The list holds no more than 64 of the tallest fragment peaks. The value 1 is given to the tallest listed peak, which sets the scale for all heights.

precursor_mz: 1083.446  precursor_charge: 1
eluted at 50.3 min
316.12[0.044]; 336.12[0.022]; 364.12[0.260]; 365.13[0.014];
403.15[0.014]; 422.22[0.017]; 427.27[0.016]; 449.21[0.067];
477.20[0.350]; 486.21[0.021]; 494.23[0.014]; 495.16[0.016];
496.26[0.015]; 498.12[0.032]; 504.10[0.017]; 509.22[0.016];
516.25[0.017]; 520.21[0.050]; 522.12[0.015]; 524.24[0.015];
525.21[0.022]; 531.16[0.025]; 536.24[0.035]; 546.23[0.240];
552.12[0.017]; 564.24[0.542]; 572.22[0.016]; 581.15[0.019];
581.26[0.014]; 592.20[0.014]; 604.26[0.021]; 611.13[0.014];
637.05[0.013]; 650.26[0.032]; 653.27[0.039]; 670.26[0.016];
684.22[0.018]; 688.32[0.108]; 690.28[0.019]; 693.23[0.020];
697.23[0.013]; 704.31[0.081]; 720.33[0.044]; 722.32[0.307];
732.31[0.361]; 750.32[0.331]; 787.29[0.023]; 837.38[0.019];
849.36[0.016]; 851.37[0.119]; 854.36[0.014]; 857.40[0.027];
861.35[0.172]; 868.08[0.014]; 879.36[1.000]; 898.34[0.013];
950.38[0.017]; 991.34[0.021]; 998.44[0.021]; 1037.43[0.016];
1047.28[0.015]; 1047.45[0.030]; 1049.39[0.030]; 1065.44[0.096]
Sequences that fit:
#1 [Gln->pyro-Glu]-QDHLSWEW - 99%
Modified residues: cyclisation to pyroglutamate on the N-terminus | Backbone bonds with an ion: 6 of 7 | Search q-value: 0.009 | Protein's organism: Homo sapiens
Fragment matches:
316.12,y2-H2O
336.12,a3
364.12,b3
403.15,int SWE
449.21,a4
477.20,b4
520.21,y3
536.24,a5
546.23,b5-H2O
564.24,b5
720.33,y5
722.32,a6
732.31,b6-H2O
750.32,b6
851.37,a7
857.40,y6
861.35,b7-H2O
879.36,b7
1065.44,precursor-H2O

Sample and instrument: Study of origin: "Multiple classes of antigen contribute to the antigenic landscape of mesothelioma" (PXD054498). In terms of species, the sample is from Homo sapiens. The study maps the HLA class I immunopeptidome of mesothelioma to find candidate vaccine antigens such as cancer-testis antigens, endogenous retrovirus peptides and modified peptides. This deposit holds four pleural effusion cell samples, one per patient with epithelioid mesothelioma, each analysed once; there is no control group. Sample conditions: material: pleural effusion cells; clinical group: epithelioid malignant pleural mesothelioma; extract: HLA class I peptides (W6/32 immunoprecipitation). Keep in mind that nobody digested this sample with a protease before measuring it. The instrument in this experiment was Bruker Daltonics timsTOF series.